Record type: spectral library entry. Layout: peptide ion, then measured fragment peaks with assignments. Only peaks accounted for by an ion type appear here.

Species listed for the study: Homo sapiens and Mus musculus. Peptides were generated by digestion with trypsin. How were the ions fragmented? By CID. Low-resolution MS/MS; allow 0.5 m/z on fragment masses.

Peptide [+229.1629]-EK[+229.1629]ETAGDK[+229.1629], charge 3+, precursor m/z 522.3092
* 376.3 -> 66 [y1]
* 377.3 -> 4 [y1 13C]
* 423.4 -> 56 [b3++]
* 473.7 -> 28 [b4++]
* 509.4 -> 37 [b5++]
* 516.7 -> 18 [precursor-H2O+++]
* 537.7 -> 6 [b6++]
* 548.3 -> 17 [y3]
* 595.3 -> 100 [b7++]
* 604.3 -> 52 [y7++]
* 619.5 -> 12 [y4]
* 720.3 -> 35 [y5]
* 845.6 -> 3 [b3]
Certainty: 99%

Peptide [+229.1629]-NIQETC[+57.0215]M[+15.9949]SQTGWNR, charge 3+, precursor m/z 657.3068
* 272.1 -> 8 [y2-NH3]
* 289.1 -> 38 [y2]
* 457.3 -> 16 [b2]
* 475.3 -> 27 [y3]
* 498.3 -> 17 [y8++]
* 532.3 -> 60 [y4]
* 533.2 -> 8 [y4 13C]
* 552.9 -> 23 [b7-H2O++]
* 561.7 -> 11 [b7++]
* 578.4 -> 12 [y9++]
* 585.3 -> 26 [b3]
* 596.2 -> 15 [b8-H2O++]
* 605.2 -> 25 [b8++]
* 629.0 -> 33 [y10++]
* 633.3 -> 70 [y5]
* 634.2 -> 8 [y5 13C]
* 711.0 -> 25 [b10-H2O++]
* 714.4 -> 51 [b4]
* 719.9 -> 100 [b10++]
* 739.3 -> 50 [b11-H2O++]
* 761.5 -> 19 [y6]
* 815.3 -> 30 [b5]
* 831.4 -> 7 [y7-NH3]
* 841.3 -> 32 [b12++]
* 848.4 -> 23 [y7]
* 849.4 -> 9 [y7 13C]
* 975.5 -> 15 [b6]
* 1122.4 -> 9 [b7]
* 1155.4 -> 8 [y9]
Certainty: 99%

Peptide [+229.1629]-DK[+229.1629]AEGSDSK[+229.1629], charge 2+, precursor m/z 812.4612
* 345.2 -> 3 [b1]
* 463.4 -> 58 [y2]
* 578.4 -> 3 [y3]
* 581.2 -> 13 [b7++]
* 625.3 -> 8 [b8++]
* 640.4 -> 100 [y8++]
* 674.4 -> 4 [a2]
* 702.4 -> 10 [b2]
* 703.4 -> 4 [b2 13C]
* 722.3 -> 24 [y5]
* 773.5 -> 4 [b3]
* 803.4 -> 29 [precursor-H2O++]
* 851.4 -> 11 [y6]
* 902.5 -> 25 [b4]
* 922.3 -> 8 [y7]
* 1046.5 -> 5 [b6]
* 1161.8 -> 55 [b7]
* 1162.8 -> 2 [b7 13C]
* 1279.7 -> 6 [y8]
Certainty: 99%

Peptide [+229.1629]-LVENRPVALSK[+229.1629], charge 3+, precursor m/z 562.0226
* 376.4 -> 65 [y1]
* 377.3 -> 12 [y1 13C]
* 421.2 -> 84 [b5++]
* 442.4 -> 21 [b2]
* 463.3 -> 37 [y2]
* 557.3 -> 44 [y8++]
* 571.3 -> 78 [b3]
* 576.5 -> 29 [y3]
* 647.5 -> 21 [y4]
* 671.4 -> 40 [y10++]
* 746.4 -> 38 [y5]
* 824.4 -> 23 [b5-NH3]
* 843.5 -> 100 [y6]
* 844.6 -> 14 [y6 13C]
Certainty: 99%

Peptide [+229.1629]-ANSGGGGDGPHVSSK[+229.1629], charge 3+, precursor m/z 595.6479
* 301.2 -> 2 [b1]
* 376.3 -> 8 [y1]
* 393.9 -> 23 [y5++]
* 442.3 -> 8 [y6++]
* 463.2 -> 16 [y2]
* 470.8 -> 96 [y7++]
* 550.4 -> 100 [y3]
* 551.5 -> 11 [y3 13C]
* 559.9 -> 22 [b11-H2O++]
* 568.8 -> 94 [b11++]
* 589.8 -> 26 [precursor-H2O+++]
* 618.3 -> 30 [b12++]
* 642.4 -> 4 [y12++]
* 649.3 -> 26 [y4]
* 650.2 -> 5 [y4 13C]
* 661.9 -> 3 [b13++]
* 705.5 -> 2 [b14++]
* 730.3 -> 4 [b7]
* 786.5 -> 10 [y5]
* 845.3 -> 94 [b8]
* 846.4 -> 20 [b8 13C]
* 902.4 -> 10 [b9]
Certainty: 99%